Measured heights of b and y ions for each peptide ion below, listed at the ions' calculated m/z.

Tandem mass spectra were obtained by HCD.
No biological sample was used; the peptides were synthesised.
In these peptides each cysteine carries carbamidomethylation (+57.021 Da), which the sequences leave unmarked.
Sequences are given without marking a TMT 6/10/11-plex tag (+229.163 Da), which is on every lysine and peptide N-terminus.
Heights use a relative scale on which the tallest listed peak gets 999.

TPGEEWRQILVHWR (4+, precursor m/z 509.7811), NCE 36
ion 498.257: 999 <y(3)>
ion 607.312: 979 <b(8)++>
ion 663.854: 829 <b(9)++>
ion 720.396: 669 <b(10)++>
ion 597.326: 649 <y(4)>
ion 361.198: 539 <y(2)>
ion 249.632: 519 <y(3)++>
ion 331.218: 430 <b(1)>
ion 543.282: 400 <b(7)++>
ion 175.119: 350 <y(1)>
ion 485.292: 330 <b(3)>
ion 614.335: 250 <b(4)>
ion 769.930: 220 <b(11)++>
ion 710.410: 200 <y(5)>
ion 743.377: 190 <b(5)>
ion 647.370: 170 <y(9)++>
ion 711.891: 140 <y(10)++>
ion 804.923: 130 <y(12)++>
ion 299.166: 90 <y(4)++>
ion 431.916: 80 <y(9)+++>
ion 776.413: 60 <y(11)++>
ion 853.450: 40 <y(13)++>
ion 554.330: 30 <y(8)++>
ion 569.302: 30 <y(13)+++>
ion 823.494: 30 <y(6)>
ion 951.552: 30 <y(7)>
ion 355.708: 20 <y(5)++>
ion 929.457: 20 <b(6)>

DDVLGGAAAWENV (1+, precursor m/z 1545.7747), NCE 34
ion 460.224: 999 <b(2)>
ion 928.494: 909 <b(8)>
ion 857.457: 839 <b(7)>
ion 999.531: 699 <b(9)>
ion 559.292: 609 <b(3)>
ion 672.377: 549 <b(4)>
ion 786.419: 500 <b(6)>
ion 729.398: 320 <b(5)>
ion 1185.610: 140 <b(10)>
ion 345.197: 130 <b(1)>
ion 1314.653: 130 <b(11)>
ion 1428.696: 70 <b(12)>
ion 547.251: 30 <y(4)>

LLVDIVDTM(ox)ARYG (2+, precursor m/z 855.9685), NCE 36
ion 343.254: 999 <b(1)>
ion 670.434: 919 <b(4)>
ion 456.338: 719 <b(2)>
ion 997.613: 380 <b(7)>
ion 783.518: 370 <b(5)>
ion 555.407: 350 <b(3)>
ion 882.586: 210 <b(6)>
ion 714.324: 180 <y(6)>
ion 466.241: 110 <y(4)>
ion 395.204: 90 <y(3)>
ion 239.103: 80 <y(2)>
ion 1041.503: 60 <y(9)>
ion 1098.661: 60 <b(8)>
ion 1156.530: 40 <y(10)>
ion 1368.683: 40 <y(12)>
ion 829.351: 30 <y(7)>
ion 1255.599: 30 <y(11)>
ion 818.453: 20 <b(12)++>
ion 928.419: 20 <y(8)>

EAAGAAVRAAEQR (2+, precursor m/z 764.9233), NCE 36
ion 303.178: 999 <y(2)>
ion 585.821: 559 <y(12)++>
ion 175.119: 390 <y(1)>
ion 1226.669: 320 <b(11)>
ion 359.213: 290 <b(1)>
ion 677.867: 230 <b(12)++>
ion 430.250: 180 <b(2)>
ion 700.383: 170 <b(6)>
ion 574.294: 160 <y(5)>
ion 613.838: 150 <b(11)++>
ion 1354.728: 130 <b(12)>
ion 501.287: 120 <b(3)>
ion 629.346: 100 <b(5)>
ion 799.451: 90 <b(7)>
ion 558.308: 80 <b(4)>
ion 503.257: 50 <y(4)>
ion 955.552: 50 <b(8)>
ion 1170.634: 40 <y(12)>
ion 478.280: 30 <b(8)++>
ion 550.302: 30 <y(11)++>
ion 1028.560: 30 <y(10)>
ion 1097.626: 30 <b(10)>
ion 1099.597: 30 <y(11)>
ion 432.220: 20 <y(3)>
ion 514.783: 20 <y(10)++>
ion 730.395: 20 <y(6)>
ion 900.501: 20 <y(8)>
ion 971.538: 20 <y(9)>
ion 1026.589: 20 <b(9)>

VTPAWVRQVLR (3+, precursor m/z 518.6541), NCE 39
ion 175.119: 999 <y(1)>
ion 598.376: 651 <b(4)>
ion 430.286: 511 <b(2)>
ion 633.880: 349 <b(9)++>
ion 584.345: 279 <b(8)++>
ion 690.422: 279 <b(10)++>
ion 515.330: 256 <y(4)>
ion 329.239: 232 <b(1)>
ion 520.316: 232 <b(7)++>
ion 562.838: 232 <y(9)++>
ion 613.362: 186 <y(10)++>
ion 784.456: 163 <b(5)>
ion 387.271: 93 <y(3)>
ion 288.203: 70 <y(2)>
ion 385.753: 46 <y(6)++>
ion 336.219: 23 <y(5)++>
ion 478.793: 23 <y(7)++>

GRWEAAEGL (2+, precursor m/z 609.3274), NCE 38
ion 515.269: 999 <b(7)++>
ion 379.711: 500 <b(4)++>
ion 543.780: 440 <b(8)++>
ion 189.123: 390 <y(2)>
ion 450.748: 340 <b(6)++>
ion 132.102: 290 <y(1)>
ion 415.230: 210 <b(5)++>
ion 900.489: 100 <b(6)>
ion 443.293: 90 <b(2)>
ion 1029.531: 90 <b(7)>
ion 829.452: 80 <b(5)>
ion 758.415: 70 <b(4)>
ion 318.166: 50 <y(3)>
ion 1086.553: 40 <b(8)>
ion 389.203: 20 <y(4)>
ion 460.240: 20 <y(5)>
ion 287.192: 10 <b(1)>
ion 629.372: 10 <b(3)>

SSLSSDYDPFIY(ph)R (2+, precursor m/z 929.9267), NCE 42
ion 775.354: 999 <y(5)>
ion 175.119: 360 <y(1)>
ion 806.409: 320 <b(6)>
ion 404.234: 270 <b(2)>
ion 1084.500: 240 <b(8)>
ion 517.318: 210 <b(3)>
ion 317.202: 190 <b(1)>
ion 604.350: 130 <b(4)>
ion 418.149: 100 <y(2)>
ion 691.382: 50 <b(5)>
ion 969.473: 40 <b(7)>
ion 531.233: 30 <y(3)>
ion 678.301: 30 <y(4)>
ion 1053.444: 30 <y(7)>

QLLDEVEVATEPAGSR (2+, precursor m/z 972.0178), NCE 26
ion 487.262: 999 <y(5)>
ion 699.424: 939 <b(4)>
ion 1244.612: 659 <y(12)>
ion 358.229: 509 <b(1)>
ion 584.397: 420 <b(3)>
ion 471.313: 400 <b(2)>
ion 1456.773: 390 <b(11)>
ion 1056.578: 320 <b(7)>
ion 1359.639: 310 <y(13)>
ion 788.390: 300 <y(8)>
ion 887.458: 290 <y(9)>
ion 1155.646: 290 <b(8)>
ion 828.466: 270 <b(5)>
ion 927.535: 270 <b(6)>
ion 1016.501: 270 <y(10)>
ion 1472.723: 240 <y(14)>
ion 1115.569: 230 <y(11)>
ion 1585.807: 200 <y(15)>
ion 1226.683: 180 <b(9)>
ion 717.353: 130 <y(7)>
ion 175.119: 110 <y(1)>
ion 616.305: 110 <y(6)>
ion 1327.731: 90 <b(10)>
ion 319.172: 70 <y(3)>
ion 1624.863: 30 <b(13)>
ion 262.151: 20 <y(2)>